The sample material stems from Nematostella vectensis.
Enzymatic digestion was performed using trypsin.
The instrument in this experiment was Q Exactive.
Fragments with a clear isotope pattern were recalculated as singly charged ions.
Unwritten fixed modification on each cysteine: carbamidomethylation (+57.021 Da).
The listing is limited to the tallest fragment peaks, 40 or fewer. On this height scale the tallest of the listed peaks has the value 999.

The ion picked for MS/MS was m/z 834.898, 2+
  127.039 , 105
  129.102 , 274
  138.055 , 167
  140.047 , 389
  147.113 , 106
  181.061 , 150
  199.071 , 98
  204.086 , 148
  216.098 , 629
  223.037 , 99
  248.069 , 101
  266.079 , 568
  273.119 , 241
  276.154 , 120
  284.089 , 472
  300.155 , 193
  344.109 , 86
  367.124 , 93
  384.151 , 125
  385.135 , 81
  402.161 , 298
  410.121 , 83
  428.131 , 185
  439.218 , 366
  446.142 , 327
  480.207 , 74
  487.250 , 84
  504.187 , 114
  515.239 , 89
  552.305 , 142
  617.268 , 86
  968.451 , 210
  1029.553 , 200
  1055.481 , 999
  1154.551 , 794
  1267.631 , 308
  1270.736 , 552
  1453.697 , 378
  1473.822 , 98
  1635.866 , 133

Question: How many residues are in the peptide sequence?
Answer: Peptide length = 14 residues.

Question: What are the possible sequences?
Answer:
#1 SQGEIVSCQQIYEK (very high)

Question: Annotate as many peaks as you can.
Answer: 129.102 (y1-H2O); 147.113 (y1); 199.071 (b2-NH3); 216.098 (b2); 248.069 (SC internal); 273.119 (b3); 276.154 (y2); 300.155 (GEI internal); 384.151 (b4-H2O); 385.135 (b4-NH3); 402.161 (b4); 439.218 (y3); 504.187 (SCQQ internal); 552.305 (y4); 968.451 (y7); 1055.481 (y8); 1154.551 (y9); 1267.631 (y10); 1453.697 (y12)

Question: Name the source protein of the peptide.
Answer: 60S ribosomal protein L18a (NEMVEDRAFT_v1g163400, A7RW50), residues 57 to 70.

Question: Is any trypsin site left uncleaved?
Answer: No missed cleavages.

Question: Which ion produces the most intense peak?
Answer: The ion observed at m/z 1055.481 is y8. It represents the last 8 residues (SCQQIYEK), charge 1+.